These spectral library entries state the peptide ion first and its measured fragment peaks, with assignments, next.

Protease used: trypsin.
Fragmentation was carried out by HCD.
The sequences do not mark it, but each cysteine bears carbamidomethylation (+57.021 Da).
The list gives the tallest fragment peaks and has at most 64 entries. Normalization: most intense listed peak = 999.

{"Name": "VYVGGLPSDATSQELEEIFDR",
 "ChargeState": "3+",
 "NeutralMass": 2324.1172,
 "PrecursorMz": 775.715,
 "ms2": [[175.119, 490, "y1"], [183.150, 163], [199.181, 127], [201.124, 201], [215.139, 177], [216.099, 153], [227.103, 192], [227.176, 132], [228.135, 124, "int(GGL)"], [229.119, 125], [235.145, 727, "a2"], [241.082, 147], [243.135, 143], [259.093, 135], [263.139, 567, "b2"], [274.123, 299], [290.147, 154, "y2"], [299.208, 156], [300.120, 292, "int(PSD)"], [342.131, 132], [346.177, 125], [350.208, 197], [356.145, 303], [371.157, 203, "int(PSDA)"], [406.161, 120], [437.212, 332, "y3"], [440.218, 206], [454.194, 214], [455.209, 126], [462.275, 130], [489.269, 146], [490.269, 285], [550.300, 384, "y4"], [552.218, 127], [553.300, 137], [561.342, 214, "a6"], [584.259, 165], [589.338, 261, "b6"], [647.333, 132], [665.296, 229], [679.343, 485, "y5"], [699.405, 999], [747.340, 202], [808.385, 728, "y6"], [816.338, 132], [846.476, 216], [847.468, 132], [869.410, 166], [920.456, 265], [921.467, 794, "y7"], [946.480, 299], [947.502, 372], [1020.437, 244], [1032.523, 137], [1033.521, 280], [1050.509, 517, "y8"], [1059.549, 128], [1161.543, 140, "y9-NH3"], [1178.575, 187, "y9"], [1205.616, 123], [1265.617, 284, "y10"], [1266.591, 192], [1366.659, 121, "y11"], [1367.652, 134, "y11 M+1"]]}
Confidence: high, 99%

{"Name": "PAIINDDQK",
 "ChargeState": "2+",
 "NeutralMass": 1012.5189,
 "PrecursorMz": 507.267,
 "ms2": [[72.082, 407], [74.061, 899], [84.045, 665, "Q-NH3 immonium"], [84.081, 583, "K-NH3 immonium"], [86.097, 999, "L/I immonium"], [87.056, 147, "N immonium"], [89.072, 113], [101.071, 461, "Q immonium"], [102.056, 407], [110.072, 496], [112.087, 90], [120.081, 826], [129.066, 250], [129.103, 950, "y1-H2O"], [130.086, 474, "y1-NH3"], [131.082, 183], [136.076, 110], [141.102, 666, "a2"], [147.113, 801, "y1"], [157.134, 104], [158.093, 133], [159.077, 90], [167.093, 146], [169.097, 811, "b2"], [171.077, 90], [171.113, 129], [175.054, 85], [175.119, 497], [178.062, 132], [185.092, 95], [195.088, 242], [199.072, 88], [204.135, 96], [213.087, 118], [214.086, 176], [216.098, 224], [226.119, 133], [226.155, 96], [240.099, 93], [240.135, 119], [244.093, 90], [244.165, 536], [257.161, 98, "y2-H2O"], [258.144, 275, "y2-NH3"], [260.197, 240], [275.172, 173, "y2"], [282.181, 191, "b3"], [294.182, 130], [305.160, 195], [375.225, 114], [390.200, 92, "y3"], [490.240, 150], [528.230, 141], [577.280, 229], [587.232, 84], [619.271, 171, "y5"], [659.329, 83], [718.382, 125], [732.351, 145, "y6"], [771.384, 131], [845.428, 131, "y7"], [896.329, 83], [913.354, 105], [916.471, 143, "y8"]]}
Confidence: fairly high, 90%

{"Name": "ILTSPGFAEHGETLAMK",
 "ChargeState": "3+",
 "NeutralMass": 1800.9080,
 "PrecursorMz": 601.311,
 "ms2": [[129.103, 260, "y1-H2O"], [130.087, 190, "y1-NH3"], [136.076, 126], [141.102, 144], [147.113, 296, "y1"], [155.082, 139, "int(PG)"], [161.092, 97, "int(TS-CO)"], [171.077, 113, "int(TS-H2O)"], [173.129, 336], [185.165, 143], [187.145, 70, "int(LT-CO)"], [189.087, 243, "int(TS)"], [197.129, 111, "int(LT-H2O)"], [199.181, 824, "a2"], [201.123, 161], [213.160, 72], [215.140, 147, "int(LT)"], [217.082, 285], [227.175, 318, "b2"], [272.176, 85], [278.154, 240, "y2"], [300.171, 86], [302.149, 124, "int(PGF)"], [304.187, 91], [349.191, 132, "y3"], [373.188, 79, "int(PGFA)"], [386.207, 68], [388.220, 88], [413.204, 114], [463.226, 86], [487.244, 72], [502.228, 72, "int(PGFAE)"], [512.271, 85], [520.242, 70], [583.300, 268], [592.295, 175], [609.299, 67], [617.303, 97, "y11(2+)"], [639.290, 110, "int(PGFAEH)"], [645.812, 177, "y12(2+)"], [685.331, 73, "y13-H2O(2+)"], [689.330, 92], [694.338, 999, "y13(2+)"], [703.323, 87], [720.350, 149], [737.855, 162, "y14(2+)"], [738.355, 210, "y14(2+) M+1"], [749.384, 238, "y7"], [788.377, 165, "y15(2+)"], [803.373, 90], [831.365, 85], [849.395, 206], [886.445, 222, "y8"], [902.440, 145], [962.478, 164], [973.471, 176], [989.482, 123], [1015.484, 134, "y9"], [1086.524, 163, "y10"], [1110.522, 133], [1290.614, 96, "y12"], [1291.628, 101, "y12 M+1"], [1387.666, 79, "y13"], [1388.665, 82, "y13 M+1"]]}
Confidence: high, 99%

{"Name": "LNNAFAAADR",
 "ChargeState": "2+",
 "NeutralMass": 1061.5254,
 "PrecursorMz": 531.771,
 "ms2": [[74.061, 199], [84.045, 127], [84.081, 70], [86.097, 999, "L/I immonium"], [87.056, 130, "N immonium"], [88.040, 44, "D immonium"], [101.072, 62], [102.055, 137], [110.072, 48], [120.081, 96, "F immonium"], [127.087, 34], [129.103, 110], [130.087, 68], [140.071, 84], [143.118, 43], [147.113, 121], [155.082, 75], [158.093, 96, "y1-NH3"], [168.066, 82], [173.092, 117], [175.119, 368, "y1"], [183.113, 143], [185.092, 71], [186.088, 37, "int(NA)"], [200.140, 61, "a2"], [201.085, 38], [203.103, 422], [211.108, 115, "b2-NH3"], [212.067, 41], [228.135, 303, "b2"], [229.094, 97, "int(NN)"], [230.077, 38], [231.098, 195], [260.197, 90], [262.153, 54], [273.119, 45, "y2-NH3"], [283.105, 39], [290.148, 50, "y2"], [300.131, 74, "int(NNA)"], [325.151, 98, "b3-NH3"], [342.178, 108, "b3"], [343.160, 43], [344.158, 33, "y3-NH3"], [351.167, 69], [361.184, 80, "y3"], [389.240, 38], [396.187, 35, "b4-NH3"], [413.214, 39, "b4"], [432.220, 165, "y4"], [490.288, 107], [498.235, 51], [503.258, 399, "y5"], [555.240, 40], [567.321, 62], [603.372, 54], [650.326, 456, "y6"], [718.399, 48], [721.363, 183, "y7"], [818.374, 41, "y8-NH3"], [832.441, 171], [835.405, 259, "y8"], [932.423, 45, "y9-NH3"], [949.446, 67, "y9"], [960.415, 43]]}
Confidence: high, 99%

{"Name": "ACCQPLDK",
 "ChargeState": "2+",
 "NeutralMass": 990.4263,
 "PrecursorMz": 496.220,
 "ms2": [[70.066, 312, "P immonium"], [72.082, 174], [84.045, 193, "Q-NH3 immonium"], [84.082, 313, "K-NH3 immonium"], [86.097, 710, "L/I immonium"], [89.072, 994], [101.072, 115, "Q immonium"], [102.055, 134], [110.072, 293], [115.051, 75], [115.087, 326], [116.017, 84], [126.056, 72], [129.103, 338, "y1-H2O"], [130.087, 260, "y1-NH3"], [133.043, 352, "C(cam) immonium"], [147.113, 444, "y1"], [152.108, 78], [156.077, 277], [157.061, 80], [175.119, 160], [178.065, 373], [181.062, 86], [183.112, 119], [183.150, 94], [185.055, 103], [187.144, 184], [200.140, 75], [201.123, 124], [202.082, 197], [204.080, 395, "a2"], [204.135, 185], [215.048, 393], [232.075, 407, "b2"], [244.129, 94, "y2-H2O"], [262.140, 504, "y2"], [272.070, 74], [289.097, 303], [301.096, 106], [314.097, 95], [319.162, 146], [321.068, 95], [326.141, 85], [326.173, 139, "int(PLD)"], [339.130, 71], [375.226, 82, "y3"], [425.216, 85], [432.244, 88], [449.128, 122, "int(CCQ)"], [460.704, 161, "y7(2+)"], [472.277, 999, "y4"], [479.261, 83], [502.300, 83], [582.320, 75, "y5-H2O"], [583.313, 145, "y5-NH3"], [592.275, 187], [600.346, 72, "y5"], [634.308, 106], [663.312, 118], [760.366, 508, "y6"], [763.347, 74], [777.351, 156], [792.348, 104], [920.388, 84, "y7"]]}
Confidence: high, 99%